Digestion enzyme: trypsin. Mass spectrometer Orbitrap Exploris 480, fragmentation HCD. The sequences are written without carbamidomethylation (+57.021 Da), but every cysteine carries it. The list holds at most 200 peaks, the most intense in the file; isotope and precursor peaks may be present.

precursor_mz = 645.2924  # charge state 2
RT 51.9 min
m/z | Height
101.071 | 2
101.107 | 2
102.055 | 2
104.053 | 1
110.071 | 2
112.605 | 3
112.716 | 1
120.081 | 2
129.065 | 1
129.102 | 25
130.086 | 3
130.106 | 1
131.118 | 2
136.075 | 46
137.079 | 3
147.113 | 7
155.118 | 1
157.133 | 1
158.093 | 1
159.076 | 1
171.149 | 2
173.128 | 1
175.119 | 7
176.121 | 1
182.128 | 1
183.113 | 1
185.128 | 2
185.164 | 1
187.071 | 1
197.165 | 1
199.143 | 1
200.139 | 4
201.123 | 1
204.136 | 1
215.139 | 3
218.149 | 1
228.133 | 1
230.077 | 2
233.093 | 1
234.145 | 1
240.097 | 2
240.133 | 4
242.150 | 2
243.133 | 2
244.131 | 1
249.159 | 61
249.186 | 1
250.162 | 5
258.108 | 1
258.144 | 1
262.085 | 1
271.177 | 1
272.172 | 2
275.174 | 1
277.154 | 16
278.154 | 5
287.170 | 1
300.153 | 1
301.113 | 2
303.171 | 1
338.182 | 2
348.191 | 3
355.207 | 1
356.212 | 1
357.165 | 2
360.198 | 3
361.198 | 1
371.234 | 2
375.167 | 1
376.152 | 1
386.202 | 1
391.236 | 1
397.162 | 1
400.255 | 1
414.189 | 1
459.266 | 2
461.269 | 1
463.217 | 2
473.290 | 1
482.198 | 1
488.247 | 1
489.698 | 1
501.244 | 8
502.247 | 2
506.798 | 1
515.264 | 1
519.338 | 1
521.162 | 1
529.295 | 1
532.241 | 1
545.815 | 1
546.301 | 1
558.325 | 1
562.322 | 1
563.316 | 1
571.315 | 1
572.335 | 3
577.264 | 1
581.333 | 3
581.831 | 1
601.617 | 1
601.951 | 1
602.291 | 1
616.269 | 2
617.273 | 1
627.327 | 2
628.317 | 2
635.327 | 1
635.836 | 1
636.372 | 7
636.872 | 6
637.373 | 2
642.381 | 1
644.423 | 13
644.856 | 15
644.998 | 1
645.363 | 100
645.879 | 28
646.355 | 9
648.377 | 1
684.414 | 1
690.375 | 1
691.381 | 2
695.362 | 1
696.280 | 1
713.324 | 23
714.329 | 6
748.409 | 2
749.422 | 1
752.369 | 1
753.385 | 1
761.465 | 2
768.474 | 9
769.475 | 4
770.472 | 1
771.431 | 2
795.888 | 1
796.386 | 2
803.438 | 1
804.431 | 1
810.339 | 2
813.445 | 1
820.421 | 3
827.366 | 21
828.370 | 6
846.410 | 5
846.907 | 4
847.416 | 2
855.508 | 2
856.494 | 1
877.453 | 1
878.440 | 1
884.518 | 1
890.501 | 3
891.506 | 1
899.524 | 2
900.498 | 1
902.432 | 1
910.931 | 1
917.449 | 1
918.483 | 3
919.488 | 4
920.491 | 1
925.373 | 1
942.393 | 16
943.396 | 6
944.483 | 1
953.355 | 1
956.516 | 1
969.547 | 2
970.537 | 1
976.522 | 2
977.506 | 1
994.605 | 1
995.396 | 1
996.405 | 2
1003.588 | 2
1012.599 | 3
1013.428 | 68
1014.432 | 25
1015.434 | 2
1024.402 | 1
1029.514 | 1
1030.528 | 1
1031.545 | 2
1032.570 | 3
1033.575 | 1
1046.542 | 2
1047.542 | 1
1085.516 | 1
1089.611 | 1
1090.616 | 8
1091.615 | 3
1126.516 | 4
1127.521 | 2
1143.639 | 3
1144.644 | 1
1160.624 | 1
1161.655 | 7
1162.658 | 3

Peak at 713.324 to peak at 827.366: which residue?
Gap: 114.042 | Match: asparagine (N) | Residue mass: 114.043

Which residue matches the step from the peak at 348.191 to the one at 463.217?
Measured gap 115.026 versus residue mass 115.027: a match to aspartate (D).

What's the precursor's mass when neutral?
1288.570 Da = 2 × (m/z − 1.00728).

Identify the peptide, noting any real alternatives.
YIADNPDYYR (99%)

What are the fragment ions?
136.075 -> Y immonium; 137.079 -> Y immonium+i; 157.133 -> internal-IA-CO; 158.093 -> y(1)-NH3; 159.076 -> internal-AD-CO; 175.119 -> y(1); 176.121 -> y(1)+i; 185.128 -> internal-IA; 187.071 -> internal-AD; 230.077 -> internal-DN; 249.159 -> a(2); 250.162 -> a(2)+i; 277.154 -> b(2); 300.153 -> internal-IAD; 301.113 -> internal-ADN; 338.182 -> y(2); 348.191 -> b(3); 357.165 -> y(5)(2+); 376.152 -> internal-PDY; 414.189 -> y(6)(2+); 463.217 -> b(4); 501.244 -> y(3); 502.247 -> y(3)+i; 577.264 -> b(5); 616.269 -> y(4); 617.273 -> y(4)+i; 713.324 -> y(5); 714.329 -> y(5)+i; 810.339 -> y(6)-NH3; 827.366 -> y(6); 828.370 -> y(6)+i; 925.373 -> y(7)-NH3; 942.393 -> y(7); 943.396 -> y(7)+i; 996.405 -> y(8)-NH3; 1013.428 -> y(8); 1014.432 -> y(8)+i; 1015.434 -> y(8)+2i; 1126.516 -> y(9); 1127.521 -> y(9)+i
Apparently also in the isolation window: KASLEIEKLMK/2 at m/z 645.38, with 147.113 -> y(1); 200.139 -> b(2); 278.154 -> y(2); 287.170 -> b(3); 391.236 -> y(3); 400.255 -> b(4); 529.295 -> b(5); 642.381 -> b(6); 648.377 -> y(5); 890.501 -> y(7); 899.524 -> b(8); 1003.588 -> y(8); 1012.599 -> b(9); 1090.616 -> y(9); 1143.639 -> b(10); 1161.655 -> y(10)